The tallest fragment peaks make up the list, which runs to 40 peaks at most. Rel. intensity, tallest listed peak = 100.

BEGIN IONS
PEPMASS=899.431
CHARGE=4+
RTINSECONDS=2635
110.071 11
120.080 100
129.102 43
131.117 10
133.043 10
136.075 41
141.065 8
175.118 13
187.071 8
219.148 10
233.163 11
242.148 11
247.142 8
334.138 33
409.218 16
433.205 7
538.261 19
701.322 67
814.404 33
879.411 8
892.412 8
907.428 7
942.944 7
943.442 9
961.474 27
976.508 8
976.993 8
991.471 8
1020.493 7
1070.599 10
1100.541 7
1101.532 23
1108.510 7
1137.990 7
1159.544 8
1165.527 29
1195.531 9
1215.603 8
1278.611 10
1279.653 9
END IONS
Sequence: ADFVESKDVC[Carbamidomethyl]KNYAEAKDVFLGM[Oxidation]FLYEYAR
P(correct): 0.99
Also possible: none
Modifications: carbamidomethylation on C10 and oxidation on M23
Share of listed intensity explained: 70%
Cleavages seen: 15 of 29
Source protein: Albumin (ALB, P02768)
Position in protein: 331-360
Taxon: Homo sapiens
Measured neutral mass: 3593.695 Da
Order not shown by the fragments: A1-D2, E5-D8, C10-N12, Y13-F20, Y28-A29
Peak labels:
F immonium: 120.080
y5: 701.322
Y immonium: 136.075
b3: 334.138
y6: 814.404
y9: 1165.527
y7: 961.474
y18(2+): 1101.532
y4: 538.261
y3: 409.218
y1: 175.118
y10: 1278.611
internal FV-28: 219.148
C(cam) immonium: 133.043
b2: 187.071
b9: 991.471
b8: 892.412
internal FV: 247.142
y8: 1108.510
b4: 433.205

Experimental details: The sample comes from Homo sapiens. Fragmented using HCD.